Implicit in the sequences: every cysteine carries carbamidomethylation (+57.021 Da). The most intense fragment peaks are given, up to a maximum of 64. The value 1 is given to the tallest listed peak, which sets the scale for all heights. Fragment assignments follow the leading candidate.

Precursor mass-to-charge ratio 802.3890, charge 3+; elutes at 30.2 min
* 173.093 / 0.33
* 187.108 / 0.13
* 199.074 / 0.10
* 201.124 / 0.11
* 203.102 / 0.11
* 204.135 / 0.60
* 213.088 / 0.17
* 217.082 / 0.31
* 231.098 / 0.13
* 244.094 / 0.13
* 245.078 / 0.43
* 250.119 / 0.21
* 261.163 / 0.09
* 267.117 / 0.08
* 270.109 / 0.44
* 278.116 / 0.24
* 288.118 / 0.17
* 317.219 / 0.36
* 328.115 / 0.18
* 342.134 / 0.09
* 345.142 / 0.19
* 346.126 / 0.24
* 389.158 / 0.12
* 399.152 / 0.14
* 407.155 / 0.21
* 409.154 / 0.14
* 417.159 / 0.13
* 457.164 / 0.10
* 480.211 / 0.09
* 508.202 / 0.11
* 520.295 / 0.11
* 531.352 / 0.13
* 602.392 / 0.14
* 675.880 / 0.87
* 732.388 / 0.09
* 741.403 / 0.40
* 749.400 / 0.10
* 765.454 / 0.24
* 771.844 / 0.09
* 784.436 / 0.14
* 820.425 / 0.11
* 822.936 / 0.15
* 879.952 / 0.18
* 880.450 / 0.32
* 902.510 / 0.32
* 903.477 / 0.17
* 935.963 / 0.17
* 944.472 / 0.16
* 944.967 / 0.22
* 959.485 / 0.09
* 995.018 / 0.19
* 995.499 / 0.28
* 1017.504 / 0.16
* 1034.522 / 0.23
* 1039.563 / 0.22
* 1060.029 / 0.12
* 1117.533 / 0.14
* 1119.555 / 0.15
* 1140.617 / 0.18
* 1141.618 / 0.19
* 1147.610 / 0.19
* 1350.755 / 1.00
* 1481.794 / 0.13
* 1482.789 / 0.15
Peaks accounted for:
ion	m/z
y2	204.135
y3	317.219
y5	531.352
y6	602.392
y7	765.454
y8	902.510
y9	1039.563
y9 2+	520.295
y10	1140.617
y12	1350.755
y12 2+	675.880
y13	1481.794
y13 2+	741.403
y14 2+	822.936
y15 2+	879.952
y16 2+	944.472
b2	173.093
b3	288.118
b4	417.159
y2-NH3	187.108
y13-H2O 2+	732.388
y16-NH3 2+	935.963
b3-H2O	270.109
b4-H2O	399.152
internal ET-CO	203.102
internal ET-H2O	213.088
internal TD	217.082
internal ET	231.098
internal EN	244.094
internal DE	245.078
internal NY-CO	250.119
internal NY	278.116
internal TDE-H2O	328.115
internal TEN	345.142
internal TDE	346.126
internal ENY	407.155
internal NYM	409.154
internal TENY	508.202
y15 2+ isotope	880.450
y16 2+ isotope	944.967
y10 isotope	1141.618
y13 isotope	1482.789
Sequences that fit: {"ATDETENYMPLTHHYATLLGK": "confident, 99%"}
Formula: C106H161N27O35S
Calculated monoisotopic mass: 2404.1369 Da

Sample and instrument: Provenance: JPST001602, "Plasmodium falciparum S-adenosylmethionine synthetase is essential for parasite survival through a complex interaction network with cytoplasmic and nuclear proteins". The sample: organism: Plasmodium falciparum; strain: NF54; extract: streptavidin pull-down of biotinylated proteins; method: nanoLC-MS/MS Orbitrap Exploris 480 DDA positive mode. enzyme=trypsin. Precursor fragmentation: HCD.